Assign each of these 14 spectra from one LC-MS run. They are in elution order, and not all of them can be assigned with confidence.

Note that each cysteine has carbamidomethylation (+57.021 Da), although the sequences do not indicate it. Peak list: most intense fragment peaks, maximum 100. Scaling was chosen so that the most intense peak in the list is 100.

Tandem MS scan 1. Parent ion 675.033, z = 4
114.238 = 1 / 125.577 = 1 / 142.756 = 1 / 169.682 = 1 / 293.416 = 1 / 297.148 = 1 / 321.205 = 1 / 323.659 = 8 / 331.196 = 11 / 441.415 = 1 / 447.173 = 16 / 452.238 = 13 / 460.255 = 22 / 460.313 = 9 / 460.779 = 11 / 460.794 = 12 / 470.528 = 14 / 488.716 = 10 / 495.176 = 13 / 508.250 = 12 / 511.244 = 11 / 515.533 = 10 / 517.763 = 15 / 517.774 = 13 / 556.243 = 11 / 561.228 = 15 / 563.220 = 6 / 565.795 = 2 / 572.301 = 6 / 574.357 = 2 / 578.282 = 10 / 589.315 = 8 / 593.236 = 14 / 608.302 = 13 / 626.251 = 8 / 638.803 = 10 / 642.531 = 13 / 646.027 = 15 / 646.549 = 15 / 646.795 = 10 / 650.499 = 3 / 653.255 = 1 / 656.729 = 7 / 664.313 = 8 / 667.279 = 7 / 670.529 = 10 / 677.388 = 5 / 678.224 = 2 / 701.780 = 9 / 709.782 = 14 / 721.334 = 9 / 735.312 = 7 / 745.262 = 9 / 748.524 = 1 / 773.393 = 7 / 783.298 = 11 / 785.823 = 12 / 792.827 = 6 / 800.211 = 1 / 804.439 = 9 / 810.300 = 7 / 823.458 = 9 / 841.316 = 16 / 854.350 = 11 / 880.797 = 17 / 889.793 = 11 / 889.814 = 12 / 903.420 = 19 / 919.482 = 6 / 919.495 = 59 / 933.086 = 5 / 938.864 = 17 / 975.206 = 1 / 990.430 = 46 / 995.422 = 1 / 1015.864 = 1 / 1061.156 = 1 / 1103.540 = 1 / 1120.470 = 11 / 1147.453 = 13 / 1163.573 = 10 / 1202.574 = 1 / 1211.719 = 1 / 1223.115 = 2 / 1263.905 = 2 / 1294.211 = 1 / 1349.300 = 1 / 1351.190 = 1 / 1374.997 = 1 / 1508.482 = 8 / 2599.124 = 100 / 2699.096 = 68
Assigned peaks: 323.659 is b6-H2O++, 331.196 is y3, 460.255 is y8++, 488.716 is b10-H3PO4++, 517.763 is y9++, 664.313 is b6, 670.529 is precursor-H2O++++, 721.334 is b7, 783.298 is b15-H3PO4++, 804.439 is y7-H2O, 880.797 is b16-H2O++, 889.814 is b16++, 919.495 is y8, 1163.573 is y10
Possible peptides:
- DRPHASGT(+79.97)DGDESEEDPPEHKPSK (leaning, 75%)
- DRPHASGTDGDES(+79.97)EEDPPEHKPSK (doubtful, 15%)

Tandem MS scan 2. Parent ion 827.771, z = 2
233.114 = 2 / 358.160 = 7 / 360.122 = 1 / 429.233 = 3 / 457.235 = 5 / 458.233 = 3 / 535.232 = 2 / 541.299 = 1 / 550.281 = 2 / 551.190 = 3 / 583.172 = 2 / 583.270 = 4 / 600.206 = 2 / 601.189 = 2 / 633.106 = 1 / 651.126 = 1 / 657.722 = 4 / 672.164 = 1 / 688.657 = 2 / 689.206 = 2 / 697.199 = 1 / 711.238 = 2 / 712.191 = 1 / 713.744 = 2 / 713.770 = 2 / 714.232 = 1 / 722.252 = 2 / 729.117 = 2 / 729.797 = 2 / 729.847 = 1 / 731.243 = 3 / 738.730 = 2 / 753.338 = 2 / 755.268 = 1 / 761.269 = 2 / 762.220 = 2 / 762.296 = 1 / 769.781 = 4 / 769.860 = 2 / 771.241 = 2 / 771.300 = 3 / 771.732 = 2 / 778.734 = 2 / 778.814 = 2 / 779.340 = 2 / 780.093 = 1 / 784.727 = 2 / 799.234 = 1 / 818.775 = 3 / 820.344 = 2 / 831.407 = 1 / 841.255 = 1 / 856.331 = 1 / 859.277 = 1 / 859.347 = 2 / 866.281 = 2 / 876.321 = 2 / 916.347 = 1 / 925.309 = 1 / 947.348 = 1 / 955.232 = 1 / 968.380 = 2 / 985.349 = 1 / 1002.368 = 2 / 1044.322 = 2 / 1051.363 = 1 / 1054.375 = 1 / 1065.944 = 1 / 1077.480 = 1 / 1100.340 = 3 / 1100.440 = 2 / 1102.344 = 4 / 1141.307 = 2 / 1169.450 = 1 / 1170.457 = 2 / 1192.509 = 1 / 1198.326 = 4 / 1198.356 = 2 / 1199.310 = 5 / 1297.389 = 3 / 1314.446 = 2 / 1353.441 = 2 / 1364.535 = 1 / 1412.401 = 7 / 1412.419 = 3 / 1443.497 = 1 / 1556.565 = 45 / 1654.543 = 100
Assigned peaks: 358.160 is b3, 457.235 is b4, 583.172 is y5-H2O, 583.270 is b6-H3PO4, 600.206 is y11-H3PO4++, 601.189 is y5, 657.722 is y12-H3PO4++, 722.252 is y13-H3PO4++, 762.220 is y13-H2O++, 771.241 is y13++, 818.775 is precursor-H2O++, 841.255 is y7-H2O, 859.277 is y7, 876.321 is y8-H3PO4, 925.309 is b8, 1054.375 is b9, 1100.340 is y10-H3PO4, 1141.307 is y9, 1198.326 is y10, 1297.389 is y11, 1314.446 is y12-H3PO4, 1353.441 is b12-H3PO4, 1412.419 is y12, 1443.497 is y13-H3PO4, 1654.543 is precursor
Possible peptides:
- IEDVGS(+79.97)DEEDDS(+79.97)GK (confident, 99%)

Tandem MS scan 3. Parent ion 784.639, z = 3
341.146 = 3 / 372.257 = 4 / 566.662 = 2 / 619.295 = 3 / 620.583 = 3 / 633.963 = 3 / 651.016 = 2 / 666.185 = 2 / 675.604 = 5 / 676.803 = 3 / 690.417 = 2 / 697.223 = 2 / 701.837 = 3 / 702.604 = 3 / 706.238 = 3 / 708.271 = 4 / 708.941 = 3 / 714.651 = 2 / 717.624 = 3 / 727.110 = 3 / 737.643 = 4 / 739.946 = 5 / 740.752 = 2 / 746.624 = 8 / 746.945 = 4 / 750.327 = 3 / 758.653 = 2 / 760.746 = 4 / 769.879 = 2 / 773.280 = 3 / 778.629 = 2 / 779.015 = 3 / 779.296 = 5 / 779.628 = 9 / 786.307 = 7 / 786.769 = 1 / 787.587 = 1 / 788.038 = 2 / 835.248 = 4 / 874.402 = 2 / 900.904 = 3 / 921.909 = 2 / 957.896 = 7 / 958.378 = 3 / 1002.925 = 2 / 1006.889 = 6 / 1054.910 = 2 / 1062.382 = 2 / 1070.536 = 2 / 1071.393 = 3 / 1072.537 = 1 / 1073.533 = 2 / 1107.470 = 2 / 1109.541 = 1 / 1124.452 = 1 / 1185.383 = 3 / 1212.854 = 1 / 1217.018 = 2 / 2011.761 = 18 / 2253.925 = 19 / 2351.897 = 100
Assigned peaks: 341.146 is b3, 372.257 is y3, 746.624 is y18+++, 750.327 is y12-H2O++, 778.629 is precursor-H2O+++, 835.248 is b7, 874.402 is y7, 1062.382 is y17-NH3++, 1070.536 is y9, 2011.761 is y16, 2351.897 is precursor
Possible peptides:
- NPEPDS(+79.97)DEHT(+79.97)PVEDEEPKK (fairly confident, 90%)

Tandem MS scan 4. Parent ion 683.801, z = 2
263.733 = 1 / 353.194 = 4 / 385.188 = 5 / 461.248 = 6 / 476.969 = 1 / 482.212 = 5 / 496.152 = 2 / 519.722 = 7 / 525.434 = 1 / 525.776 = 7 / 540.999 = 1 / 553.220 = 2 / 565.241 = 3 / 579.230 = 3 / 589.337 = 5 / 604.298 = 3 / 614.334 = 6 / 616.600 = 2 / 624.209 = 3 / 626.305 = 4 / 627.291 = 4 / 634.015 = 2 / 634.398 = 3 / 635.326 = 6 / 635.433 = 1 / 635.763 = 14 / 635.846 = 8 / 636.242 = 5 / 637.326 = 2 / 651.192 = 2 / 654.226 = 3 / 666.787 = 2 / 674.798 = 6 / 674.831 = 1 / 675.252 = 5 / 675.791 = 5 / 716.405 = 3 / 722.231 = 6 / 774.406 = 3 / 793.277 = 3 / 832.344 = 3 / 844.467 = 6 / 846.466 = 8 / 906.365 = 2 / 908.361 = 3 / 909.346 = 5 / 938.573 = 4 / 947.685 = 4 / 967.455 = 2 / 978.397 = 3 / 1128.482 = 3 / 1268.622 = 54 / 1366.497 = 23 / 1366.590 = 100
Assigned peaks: 461.248 is y4, 525.776 is y10-H3PO4++, 553.220 is b5-H3PO4, 651.192 is b5, 674.798 is precursor-H2O++, 716.405 is y7, 722.231 is b6, 793.277 is b7, 844.467 is y8, 906.365 is b8, 1366.590 is precursor
Possible peptides:
- SMS(+79.97)HQAAIASQR (fairly confident, 85%)
- something unlisted (doubtful, 15%)

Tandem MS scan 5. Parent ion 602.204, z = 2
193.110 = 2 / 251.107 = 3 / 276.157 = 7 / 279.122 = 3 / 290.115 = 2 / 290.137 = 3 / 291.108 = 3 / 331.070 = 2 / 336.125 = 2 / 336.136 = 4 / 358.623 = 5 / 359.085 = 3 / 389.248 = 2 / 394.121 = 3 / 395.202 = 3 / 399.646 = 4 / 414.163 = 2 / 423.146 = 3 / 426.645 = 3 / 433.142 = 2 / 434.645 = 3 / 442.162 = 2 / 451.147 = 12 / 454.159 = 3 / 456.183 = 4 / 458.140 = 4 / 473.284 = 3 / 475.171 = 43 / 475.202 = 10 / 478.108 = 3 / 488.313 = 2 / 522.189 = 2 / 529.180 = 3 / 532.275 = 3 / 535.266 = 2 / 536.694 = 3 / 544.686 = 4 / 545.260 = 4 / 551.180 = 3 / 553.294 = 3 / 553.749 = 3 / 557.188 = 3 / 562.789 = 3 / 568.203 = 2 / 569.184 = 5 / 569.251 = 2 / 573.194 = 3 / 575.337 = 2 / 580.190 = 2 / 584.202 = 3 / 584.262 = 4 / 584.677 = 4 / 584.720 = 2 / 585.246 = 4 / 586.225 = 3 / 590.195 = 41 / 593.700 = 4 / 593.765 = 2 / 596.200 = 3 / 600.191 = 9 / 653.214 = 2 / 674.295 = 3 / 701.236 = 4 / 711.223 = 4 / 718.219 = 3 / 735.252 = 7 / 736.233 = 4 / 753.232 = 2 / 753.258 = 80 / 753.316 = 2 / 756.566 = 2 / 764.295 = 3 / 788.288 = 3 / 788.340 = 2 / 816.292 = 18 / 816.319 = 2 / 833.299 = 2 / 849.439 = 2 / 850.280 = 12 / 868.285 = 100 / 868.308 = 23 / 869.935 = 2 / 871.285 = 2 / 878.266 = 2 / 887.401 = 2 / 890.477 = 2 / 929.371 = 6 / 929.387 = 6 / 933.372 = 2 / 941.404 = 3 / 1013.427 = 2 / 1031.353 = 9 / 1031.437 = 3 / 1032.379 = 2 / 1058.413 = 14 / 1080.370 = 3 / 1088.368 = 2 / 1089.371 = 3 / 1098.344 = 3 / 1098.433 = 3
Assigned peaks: 336.125 is b3, 394.121 is int DYD, 433.142 is b4-H2O, 434.645 is y6++, 442.162 is int YDY, 451.147 is b4, 458.140 is y3-NH3, 475.171 is y3, 544.686 is y8++, 557.188 is int YDYD, 590.195 is y4, 596.200 is b5-H2O, 711.223 is b6-H2O, 735.252 is y5-H2O, 736.233 is y5-NH3, 753.258 is y5, 850.280 is y6-H2O, 868.285 is y6, 1031.353 is y7, 1088.368 is y8
Possible peptides:
- DGYDYDGY(+79.97)R (confident, 99%)

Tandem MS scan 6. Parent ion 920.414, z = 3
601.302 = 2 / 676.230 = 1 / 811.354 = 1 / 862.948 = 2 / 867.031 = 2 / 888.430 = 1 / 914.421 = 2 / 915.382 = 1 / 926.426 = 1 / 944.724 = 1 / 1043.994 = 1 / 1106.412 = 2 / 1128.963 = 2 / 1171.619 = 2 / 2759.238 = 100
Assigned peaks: 601.302 is y5, 811.354 is b8, 914.421 is precursor-H2O+++, 926.426 is y16++, 2759.238 is precursor
Possible peptides:
- GVESSDVHPAPTVQQM(+15.99)SS(+79.97)PKPAEER (tentative, 45%)
- GVESSDVHPAPTVQQM(+15.99)S(+79.97)SPKPAEER (doubtful, 10%)
- something unlisted (tentative, 45%)

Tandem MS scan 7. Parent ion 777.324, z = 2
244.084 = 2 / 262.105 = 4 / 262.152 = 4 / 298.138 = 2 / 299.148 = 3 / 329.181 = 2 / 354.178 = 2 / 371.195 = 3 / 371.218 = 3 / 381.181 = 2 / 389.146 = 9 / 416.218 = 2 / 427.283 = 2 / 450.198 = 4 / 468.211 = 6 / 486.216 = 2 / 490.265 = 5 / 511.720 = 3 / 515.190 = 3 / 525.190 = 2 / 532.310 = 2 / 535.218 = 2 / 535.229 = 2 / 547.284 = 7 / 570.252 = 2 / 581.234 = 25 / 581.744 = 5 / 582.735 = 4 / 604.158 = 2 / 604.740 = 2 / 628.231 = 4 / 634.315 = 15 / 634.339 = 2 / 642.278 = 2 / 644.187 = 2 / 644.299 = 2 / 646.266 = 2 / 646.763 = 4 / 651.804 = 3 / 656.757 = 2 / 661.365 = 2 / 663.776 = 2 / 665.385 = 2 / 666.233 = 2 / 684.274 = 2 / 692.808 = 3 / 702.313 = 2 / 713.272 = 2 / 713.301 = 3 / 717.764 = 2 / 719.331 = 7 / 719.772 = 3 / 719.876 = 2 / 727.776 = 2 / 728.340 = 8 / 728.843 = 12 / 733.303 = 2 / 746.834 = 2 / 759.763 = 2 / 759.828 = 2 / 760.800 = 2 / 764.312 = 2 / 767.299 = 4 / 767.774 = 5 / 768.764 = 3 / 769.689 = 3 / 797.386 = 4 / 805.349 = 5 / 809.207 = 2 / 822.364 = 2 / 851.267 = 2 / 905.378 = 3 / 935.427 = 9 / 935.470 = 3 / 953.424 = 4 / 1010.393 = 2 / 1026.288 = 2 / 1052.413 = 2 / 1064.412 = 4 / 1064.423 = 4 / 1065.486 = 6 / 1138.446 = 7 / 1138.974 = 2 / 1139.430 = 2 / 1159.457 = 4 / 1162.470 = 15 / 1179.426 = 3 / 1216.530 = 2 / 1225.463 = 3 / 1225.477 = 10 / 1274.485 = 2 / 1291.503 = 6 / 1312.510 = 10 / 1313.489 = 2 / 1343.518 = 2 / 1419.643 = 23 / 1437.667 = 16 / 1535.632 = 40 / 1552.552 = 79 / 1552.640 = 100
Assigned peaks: 262.152 is y2, 329.181 is b3, 416.218 is b4, 486.216 is b5-NH3, 490.265 is y4, 547.284 is y5, 634.315 is y6, 656.757 is y12++, 713.301 is y13++, 728.340 is precursor-H3PO4++, 728.843 is precursor-H3PO4++ 13C, 797.386 is y7, 822.364 is b8-H3PO4, 1138.446 is y10, 1179.426 is b11, 1225.477 is y11, 1274.485 is b12-H2O, 1312.510 is y12
Possible peptides:
- QLSSSS(+79.97)SYSGDISR (tentative, 55%)
- QLSSSSS(+79.97)YSGDISR (tentative, 40%)

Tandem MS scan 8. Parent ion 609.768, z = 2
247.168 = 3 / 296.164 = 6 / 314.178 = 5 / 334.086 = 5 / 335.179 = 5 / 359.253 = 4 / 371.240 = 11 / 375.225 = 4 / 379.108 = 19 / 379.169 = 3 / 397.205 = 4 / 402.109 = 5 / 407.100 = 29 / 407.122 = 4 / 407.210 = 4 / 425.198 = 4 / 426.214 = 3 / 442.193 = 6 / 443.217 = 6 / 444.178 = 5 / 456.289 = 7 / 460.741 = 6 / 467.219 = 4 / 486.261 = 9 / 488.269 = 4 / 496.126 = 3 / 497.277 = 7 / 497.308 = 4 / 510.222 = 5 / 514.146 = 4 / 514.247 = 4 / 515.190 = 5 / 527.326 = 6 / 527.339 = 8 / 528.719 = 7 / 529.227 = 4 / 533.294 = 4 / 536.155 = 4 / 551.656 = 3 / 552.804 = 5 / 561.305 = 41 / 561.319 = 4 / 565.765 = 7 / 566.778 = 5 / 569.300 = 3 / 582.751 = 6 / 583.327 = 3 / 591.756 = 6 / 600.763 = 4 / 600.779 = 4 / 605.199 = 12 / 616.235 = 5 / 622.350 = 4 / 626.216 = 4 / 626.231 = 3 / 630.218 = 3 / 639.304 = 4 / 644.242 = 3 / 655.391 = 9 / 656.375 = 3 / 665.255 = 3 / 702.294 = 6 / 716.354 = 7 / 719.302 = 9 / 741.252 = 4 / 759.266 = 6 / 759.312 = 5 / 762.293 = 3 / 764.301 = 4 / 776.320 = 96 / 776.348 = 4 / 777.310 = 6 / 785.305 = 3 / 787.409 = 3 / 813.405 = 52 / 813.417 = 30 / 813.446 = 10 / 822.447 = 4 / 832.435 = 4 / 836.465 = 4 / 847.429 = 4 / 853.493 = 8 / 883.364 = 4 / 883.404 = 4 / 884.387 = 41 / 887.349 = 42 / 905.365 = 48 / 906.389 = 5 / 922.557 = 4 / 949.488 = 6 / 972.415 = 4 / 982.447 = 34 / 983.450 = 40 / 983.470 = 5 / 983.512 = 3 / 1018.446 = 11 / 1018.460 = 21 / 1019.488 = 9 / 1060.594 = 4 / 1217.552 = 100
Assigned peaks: 296.164 is b3-H2O, 375.225 is y3, 402.109 is int GTY(+79.97), 425.198 is b4-H2O, 443.217 is b4, 444.178 is y7-H2O++, 515.190 is int GTY(+79.97)I, 600.763 is precursor-H2O++, 719.302 is y5, 776.320 is y6, 887.349 is y7-H2O, 905.365 is y7, 1018.446 is y8
Possible peptides:
- EAIEGTY(+79.97)IDK (fairly confident, 90%)
- EAIEGT(+79.97)YIDK (doubtful, 5%)

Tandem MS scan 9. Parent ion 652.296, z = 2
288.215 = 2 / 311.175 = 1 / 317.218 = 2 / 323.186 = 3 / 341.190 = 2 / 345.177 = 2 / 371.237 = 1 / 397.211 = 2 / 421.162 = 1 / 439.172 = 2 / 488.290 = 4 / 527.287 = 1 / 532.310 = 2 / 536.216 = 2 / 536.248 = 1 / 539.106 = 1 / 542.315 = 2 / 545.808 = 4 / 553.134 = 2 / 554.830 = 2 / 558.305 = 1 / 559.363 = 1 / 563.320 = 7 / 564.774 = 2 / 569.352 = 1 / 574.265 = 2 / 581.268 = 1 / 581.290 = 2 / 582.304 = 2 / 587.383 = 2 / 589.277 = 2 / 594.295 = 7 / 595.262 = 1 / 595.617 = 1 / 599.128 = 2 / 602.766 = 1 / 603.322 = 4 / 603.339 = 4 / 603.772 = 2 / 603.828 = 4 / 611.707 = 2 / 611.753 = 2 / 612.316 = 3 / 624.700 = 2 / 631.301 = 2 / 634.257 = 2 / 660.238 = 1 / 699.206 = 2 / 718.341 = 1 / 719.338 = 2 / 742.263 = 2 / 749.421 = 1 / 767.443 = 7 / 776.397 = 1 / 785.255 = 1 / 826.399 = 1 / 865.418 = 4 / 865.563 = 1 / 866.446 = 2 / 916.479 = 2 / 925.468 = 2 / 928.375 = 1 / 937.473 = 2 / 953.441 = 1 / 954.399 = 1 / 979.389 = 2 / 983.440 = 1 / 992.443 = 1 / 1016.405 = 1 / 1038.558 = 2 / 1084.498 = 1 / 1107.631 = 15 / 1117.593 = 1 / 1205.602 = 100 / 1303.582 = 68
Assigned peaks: 341.190 is b3-H3PO4, 421.162 is b3-H2O, 439.172 is b3, 488.290 is y4, 536.216 is b4, 631.301 is b5-H2O, 718.341 is b6-H3PO4, 767.443 is y7-H3PO4, 865.418 is y7, 1016.405 is b8, 1303.582 is precursor
Possible peptides:
- RTT(+79.97)PLS(+79.97)AEIR (leaning, 65%)
- RT(+79.97)TPLS(+79.97)AEIR (doubtful, 25%)

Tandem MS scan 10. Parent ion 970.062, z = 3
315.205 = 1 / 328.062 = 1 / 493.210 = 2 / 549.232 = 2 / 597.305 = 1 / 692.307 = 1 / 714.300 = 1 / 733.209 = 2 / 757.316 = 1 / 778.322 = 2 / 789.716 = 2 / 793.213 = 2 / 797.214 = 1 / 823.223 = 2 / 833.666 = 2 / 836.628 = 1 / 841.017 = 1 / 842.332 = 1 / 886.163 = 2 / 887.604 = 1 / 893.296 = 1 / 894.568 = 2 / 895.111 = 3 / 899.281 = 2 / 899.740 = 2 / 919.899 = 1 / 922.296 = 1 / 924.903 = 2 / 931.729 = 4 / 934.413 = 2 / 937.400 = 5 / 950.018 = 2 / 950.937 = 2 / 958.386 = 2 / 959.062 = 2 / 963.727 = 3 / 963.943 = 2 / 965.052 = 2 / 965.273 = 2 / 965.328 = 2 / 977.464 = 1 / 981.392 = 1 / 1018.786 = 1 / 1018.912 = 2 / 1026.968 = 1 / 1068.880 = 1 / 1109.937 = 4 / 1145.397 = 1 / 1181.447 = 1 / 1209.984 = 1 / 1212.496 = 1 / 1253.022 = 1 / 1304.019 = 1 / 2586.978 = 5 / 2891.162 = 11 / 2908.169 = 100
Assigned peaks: 549.232 is y9++, 757.316 is y13++, 778.322 is b8, 842.332 is y6, 924.903 is y16-H2O++, 937.400 is precursor-H3PO4+++, 1209.984 is y21++, 1304.019 is y23++, 2586.978 is b24, 2908.169 is precursor
Possible peptides:
- VDSSTNSSPS(+79.97)PQQSESLSPAHTS(+79.97)DFR (doubtful, 15%)
- VDSSTNSSPSPQQSESLS(+79.97)PAHTS(+79.97)DFR (doubtful, 10%)
- VDSSTNSSPSPQQS(+79.97)ESLSPAHTS(+79.97)DFR (doubtful, 10%)
- VDSSTNSSPS(+79.97)PQQSESLSPAHT(+79.97)SDFR (doubtful, 5%)
- something unlisted (tentative, 60%)

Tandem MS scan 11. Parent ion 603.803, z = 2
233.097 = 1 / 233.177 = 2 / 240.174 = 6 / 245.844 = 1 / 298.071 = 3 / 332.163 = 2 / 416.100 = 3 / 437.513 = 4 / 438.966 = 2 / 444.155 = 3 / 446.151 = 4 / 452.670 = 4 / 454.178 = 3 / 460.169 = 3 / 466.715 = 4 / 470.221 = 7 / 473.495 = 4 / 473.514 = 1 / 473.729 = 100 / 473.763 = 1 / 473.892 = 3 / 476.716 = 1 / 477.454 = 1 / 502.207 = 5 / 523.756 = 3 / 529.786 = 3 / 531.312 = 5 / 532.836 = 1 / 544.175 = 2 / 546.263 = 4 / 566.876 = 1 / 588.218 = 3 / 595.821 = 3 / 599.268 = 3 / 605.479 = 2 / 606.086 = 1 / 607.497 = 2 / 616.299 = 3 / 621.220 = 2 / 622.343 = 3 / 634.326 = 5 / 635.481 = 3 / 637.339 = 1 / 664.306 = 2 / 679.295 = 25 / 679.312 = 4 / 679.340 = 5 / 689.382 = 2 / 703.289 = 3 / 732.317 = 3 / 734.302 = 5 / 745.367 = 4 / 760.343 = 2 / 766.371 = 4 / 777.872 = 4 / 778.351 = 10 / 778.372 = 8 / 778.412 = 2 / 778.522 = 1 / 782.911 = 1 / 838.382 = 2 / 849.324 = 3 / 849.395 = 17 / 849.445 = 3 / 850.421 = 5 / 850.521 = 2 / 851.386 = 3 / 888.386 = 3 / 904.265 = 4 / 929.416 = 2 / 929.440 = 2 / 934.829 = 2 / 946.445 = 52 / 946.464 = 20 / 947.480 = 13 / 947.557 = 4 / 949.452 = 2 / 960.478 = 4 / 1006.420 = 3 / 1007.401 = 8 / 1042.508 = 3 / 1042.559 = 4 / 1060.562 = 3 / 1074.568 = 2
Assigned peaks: 446.151 is int SDEN, 470.221 is int PAVSD, 473.729 is y9++, 599.268 is int PAVSDE, 679.295 is y6, 760.343 is y7-H2O, 778.351 is y7, 849.395 is y8, 929.416 is y9-NH3, 946.445 is y9, 1042.508 is y10-NH3
Possible peptides:
- FLPAVSDENSK (fairly confident, 90%)

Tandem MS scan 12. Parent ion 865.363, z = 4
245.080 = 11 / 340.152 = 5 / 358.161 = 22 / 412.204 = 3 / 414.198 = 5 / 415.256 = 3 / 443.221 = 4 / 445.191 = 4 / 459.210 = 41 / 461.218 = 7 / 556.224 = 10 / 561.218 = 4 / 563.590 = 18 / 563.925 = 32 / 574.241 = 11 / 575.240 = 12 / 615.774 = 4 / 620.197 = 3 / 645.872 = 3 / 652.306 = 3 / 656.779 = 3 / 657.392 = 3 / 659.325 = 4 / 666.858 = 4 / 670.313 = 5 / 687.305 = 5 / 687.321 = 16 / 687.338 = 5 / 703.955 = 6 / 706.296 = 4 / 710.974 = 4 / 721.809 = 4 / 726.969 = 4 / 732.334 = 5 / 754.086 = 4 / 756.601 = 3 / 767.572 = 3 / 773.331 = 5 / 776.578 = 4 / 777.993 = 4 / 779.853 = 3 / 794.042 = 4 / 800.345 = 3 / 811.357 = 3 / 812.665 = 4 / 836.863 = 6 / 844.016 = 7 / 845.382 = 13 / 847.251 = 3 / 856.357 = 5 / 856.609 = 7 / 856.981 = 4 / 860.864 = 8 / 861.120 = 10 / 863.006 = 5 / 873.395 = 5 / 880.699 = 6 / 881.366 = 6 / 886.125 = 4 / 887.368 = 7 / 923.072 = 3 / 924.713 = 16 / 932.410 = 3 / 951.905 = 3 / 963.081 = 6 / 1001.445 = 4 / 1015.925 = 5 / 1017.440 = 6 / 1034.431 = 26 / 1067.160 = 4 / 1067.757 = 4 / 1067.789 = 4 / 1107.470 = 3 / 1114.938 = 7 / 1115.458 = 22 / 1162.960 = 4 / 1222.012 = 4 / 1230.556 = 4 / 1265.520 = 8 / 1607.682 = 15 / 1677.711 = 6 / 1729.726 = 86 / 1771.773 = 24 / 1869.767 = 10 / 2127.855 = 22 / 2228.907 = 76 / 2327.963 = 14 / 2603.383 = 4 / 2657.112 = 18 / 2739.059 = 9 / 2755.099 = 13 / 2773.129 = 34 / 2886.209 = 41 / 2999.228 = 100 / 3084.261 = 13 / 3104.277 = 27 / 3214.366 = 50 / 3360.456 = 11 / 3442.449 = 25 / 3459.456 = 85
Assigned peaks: 245.080 is b2, 340.152 is b3-H2O, 358.161 is b3, 445.191 is int TDLD, 459.210 is b4, 556.224 is b5-H2O, 574.241 is b5, 659.325 is a6, 687.321 is b6, 856.357 is y7, 860.864 is precursor-H2O++++, 861.120 is precursor-NH3++++, 924.713 is y24+++, 1017.440 is b9, 1034.431 is y27+++, 1114.938 is y19++, 1230.556 is b11, 1607.682 is y28++, 1729.726 is precursor++, 1771.773 is y16-H3PO4, 1869.767 is y16, 2127.855 is y18, 2228.907 is y19, 2327.963 is y20, 2657.112 is y23, 2755.099 is y24-NH3, 3084.261 is y27-NH3, 3214.366 is y28
Possible peptides:
- DELTDLDQSNVTEETPEGEEHHPVADT(+79.97)ENK (tentative, 45%)
- DELTDLDQSNVTEET(+79.97)PEGEEHHPVADTENK (tentative, 45%)
- something unlisted (doubtful, 10%)

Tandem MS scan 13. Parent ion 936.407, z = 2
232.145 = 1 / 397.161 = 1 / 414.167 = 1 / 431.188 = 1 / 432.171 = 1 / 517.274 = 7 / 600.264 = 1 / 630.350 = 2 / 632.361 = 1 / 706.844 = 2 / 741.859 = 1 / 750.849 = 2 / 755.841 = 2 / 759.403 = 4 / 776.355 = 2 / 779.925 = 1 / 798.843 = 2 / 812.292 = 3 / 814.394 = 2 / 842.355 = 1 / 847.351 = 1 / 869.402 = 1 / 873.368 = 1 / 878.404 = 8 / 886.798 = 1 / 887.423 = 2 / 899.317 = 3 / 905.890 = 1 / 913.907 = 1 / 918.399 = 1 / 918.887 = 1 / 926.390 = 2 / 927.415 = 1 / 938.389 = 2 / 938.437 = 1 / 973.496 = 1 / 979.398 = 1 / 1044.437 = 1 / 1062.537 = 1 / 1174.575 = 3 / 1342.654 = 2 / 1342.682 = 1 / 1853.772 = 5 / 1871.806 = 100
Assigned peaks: 432.171 is b5-H3PO4, 517.274 is y5, 600.264 is b7-H3PO4, 630.350 is y6, 759.403 is y7, 798.843 is y15++, 812.292 is b8, 842.355 is y16++, 887.423 is precursor-H3PO4++, 899.317 is b9, 927.415 is precursor-H2O++, 973.496 is y9, 1174.575 is y11, 1342.654 is y13, 1871.806 is precursor
Possible peptides:
- TSSSS(+79.97)PANSDVEIDGIGR (leaning, 70%)
- TSSS(+79.97)SPANSDVEIDGIGR (doubtful, 20%)

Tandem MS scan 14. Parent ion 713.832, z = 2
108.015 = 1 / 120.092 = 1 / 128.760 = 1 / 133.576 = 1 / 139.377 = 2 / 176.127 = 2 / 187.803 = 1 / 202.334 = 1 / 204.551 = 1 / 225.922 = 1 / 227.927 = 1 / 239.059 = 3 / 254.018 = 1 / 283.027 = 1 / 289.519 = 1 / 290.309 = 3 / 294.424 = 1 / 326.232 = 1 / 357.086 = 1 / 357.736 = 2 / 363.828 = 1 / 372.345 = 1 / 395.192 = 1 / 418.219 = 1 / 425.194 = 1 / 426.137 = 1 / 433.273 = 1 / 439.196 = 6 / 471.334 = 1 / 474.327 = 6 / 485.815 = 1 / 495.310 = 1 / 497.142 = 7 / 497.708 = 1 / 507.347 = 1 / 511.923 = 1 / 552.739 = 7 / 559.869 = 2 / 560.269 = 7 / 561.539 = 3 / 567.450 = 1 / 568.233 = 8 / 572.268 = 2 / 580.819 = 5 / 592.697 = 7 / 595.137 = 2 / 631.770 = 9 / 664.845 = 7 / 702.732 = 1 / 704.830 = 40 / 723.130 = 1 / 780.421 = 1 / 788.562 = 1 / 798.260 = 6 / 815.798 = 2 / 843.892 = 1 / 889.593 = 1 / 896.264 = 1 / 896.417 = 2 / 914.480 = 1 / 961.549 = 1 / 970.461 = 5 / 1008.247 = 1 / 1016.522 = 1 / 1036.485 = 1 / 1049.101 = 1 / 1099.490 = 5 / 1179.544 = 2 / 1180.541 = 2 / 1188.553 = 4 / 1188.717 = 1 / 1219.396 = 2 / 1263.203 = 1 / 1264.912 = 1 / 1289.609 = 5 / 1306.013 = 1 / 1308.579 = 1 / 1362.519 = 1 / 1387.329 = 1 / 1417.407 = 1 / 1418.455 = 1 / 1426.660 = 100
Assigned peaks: 439.196 is b4, 474.327 is y4, 568.233 is b5, 631.770 is b11-H2O++, 664.845 is precursor-H3PO4++, 704.830 is precursor-H2O++, 970.461 is y8-H2O, 1099.490 is y9-H2O, 1188.553 is y10, 1289.609 is y11, 1426.660 is precursor
Possible peptides:
- HTAEEY(+79.97)AALLTK (fairly confident, 90%)

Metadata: The sample comes from Homo sapiens. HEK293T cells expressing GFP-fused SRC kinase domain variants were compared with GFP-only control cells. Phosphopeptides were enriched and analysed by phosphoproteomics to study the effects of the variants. Experimental condition: strain: HEK293T; material: cell lysate; extract: TiO2 phosphopeptide enrichment. Peptides were produced with trypsin as the protease.